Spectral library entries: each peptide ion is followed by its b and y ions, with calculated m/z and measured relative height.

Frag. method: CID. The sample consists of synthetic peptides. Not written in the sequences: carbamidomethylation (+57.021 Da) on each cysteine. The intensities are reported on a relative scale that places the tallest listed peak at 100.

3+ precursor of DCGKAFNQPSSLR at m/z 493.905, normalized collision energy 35
144.6051 1 y2++
175.1190 1 y1
188.1212 1 y3++
231.0943 1 b4++
231.6372 1 y4++
266.6129 1 b5++
276.0649 20 b2
280.1635 31 y5++
288.2030 1 y2
333.0863 1 b3
340.1471 1 b6++
344.1928 2 y6++
375.2350 5 y3
397.1685 9 b7++
461.1813 80 b4
461.1978 80 b8++
462.2671 17 y4
474.7485 1 y8++
509.7242 2 b9++
510.2671 2 y9++
532.2184 1 b5
553.2402 1 b10++
559.3198 100 y5
574.3146 1 y10++
596.7562 1 b11++
602.8253 45 y11++
653.2982 1 b12++
679.2868 6 b6
682.8406 1 y12++
687.3784 4 y6
793.3298 6 b7
801.4213 1 y7
921.3883 9 b8
948.4897 1 y8
1019.5269 1 y9
1105.4731 1 b10
1147.6218 1 y10

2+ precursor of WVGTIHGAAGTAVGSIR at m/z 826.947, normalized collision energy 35
286.1550 3 b2
288.2030 1 y2
343.1765 2 b3
375.2350 3 y3
416.2378 1 y9++
432.2565 10 y4
444.2242 5 b4
447.2350 1 b9++
480.2671 2 y11++
526.2696 2 b11++
531.3250 8 y5
548.7965 27 y12++
557.3082 7 b5
602.3621 7 y6
605.3386 5 y13++
611.3224 3 b13++
655.8624 8 y14++
683.3491 2 b15++
684.3731 58 y15++
694.3671 32 b6
703.4097 9 y7
733.9073 10 y16++
751.3886 11 b7
760.4312 33 y8
822.4257 1 b8
831.4683 12 y9
893.4628 17 b9
902.5054 19 y10
950.4843 5 b10
959.5269 90 y11
1051.5320 5 b11
1096.5858 100 y12
1122.5691 5 b12
1209.6698 14 y13
1221.6375 11 b13
1278.6589 3 b14
1310.7175 3 y14
1365.6909 2 b15
1367.7390 9 y15
1466.8074 1 y16
1478.7750 6 b16

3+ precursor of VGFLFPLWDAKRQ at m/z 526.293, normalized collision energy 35
157.0972 2 b2
251.6584 1 y4++
303.1775 1 y2
304.1656 14 b3
309.1719 1 y5++
402.2116 1 y6++
417.2496 11 b4
431.2725 1 y3
458.7536 1 y7++
502.3096 1 y4
507.2800 42 y8++
564.3181 6 b5
580.8142 98 y9++
617.3365 1 y5
637.3562 45 y10++
637.8502 49 b11++
661.3708 1 b6
710.8904 95 y11++
715.9008 1 b12++
739.4012 100 y12++
774.4549 1 b7
803.4158 1 y6
916.4999 1 y7
960.5342 1 b8
1013.5527 1 y8
1075.5612 1 b9
1160.6211 1 y9

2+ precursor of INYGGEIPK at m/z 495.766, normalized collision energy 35
147.1128 1 y1
228.1343 34 b2
244.1656 18 y2
272.1605 1 y5++
357.2496 4 y3
382.2029 5 y7++
391.1976 15 b3
439.2243 4 y8++
448.2191 2 b4
505.2405 1 b5
543.3137 11 y5
600.3351 46 y6
634.2831 2 b6
747.3672 9 b7
763.3985 100 y7
844.4199 1 b8
877.4414 15 y8